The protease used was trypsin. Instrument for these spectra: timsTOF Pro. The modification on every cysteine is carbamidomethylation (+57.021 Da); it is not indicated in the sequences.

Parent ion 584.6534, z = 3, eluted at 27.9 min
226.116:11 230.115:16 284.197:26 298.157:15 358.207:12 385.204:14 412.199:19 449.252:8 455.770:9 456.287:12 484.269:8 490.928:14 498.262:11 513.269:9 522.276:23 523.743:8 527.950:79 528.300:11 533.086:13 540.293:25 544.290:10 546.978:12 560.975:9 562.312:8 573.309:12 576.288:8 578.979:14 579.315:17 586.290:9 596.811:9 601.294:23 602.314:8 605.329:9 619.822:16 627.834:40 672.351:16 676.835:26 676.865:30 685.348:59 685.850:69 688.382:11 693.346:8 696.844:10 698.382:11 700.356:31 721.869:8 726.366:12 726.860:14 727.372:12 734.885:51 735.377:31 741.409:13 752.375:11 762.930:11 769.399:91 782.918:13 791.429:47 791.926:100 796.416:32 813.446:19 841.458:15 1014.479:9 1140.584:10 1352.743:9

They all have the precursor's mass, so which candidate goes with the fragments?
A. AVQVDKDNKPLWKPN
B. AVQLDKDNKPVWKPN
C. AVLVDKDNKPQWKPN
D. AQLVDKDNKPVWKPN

Answer: C, AVLVDKDNKPQWKPN. Counting the matched b and y ions gives 5 for A, 4 for B, 13 for C and 3 for D.

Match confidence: 99%
Identified fragments: 769.399 -> y6 | 527.950 -> y13^3 | 685.850 -> y11^2+i | 685.348 -> y11^2 | 734.885 -> y12^2 | 791.429 -> y13^2 | 627.834 -> y10^2 | 676.835 -> y11-17^2 | 284.197 -> b3 | 540.293 -> internal-KPQW | 412.199 -> internal-PQW | 579.315 -> precursor-17^3+i | 230.115 -> y2 | 672.351 -> y5 | 385.204 -> y6^2 | 578.979 -> precursor-17^3 | 741.409 -> b7 | 782.918 -> y13-17^2 | 726.366 -> y12-17^2 | 358.207 -> y3 | 752.375 -> y6-17 | 544.290 -> y4 | 560.975 -> y14^3 | 449.252 -> y7^2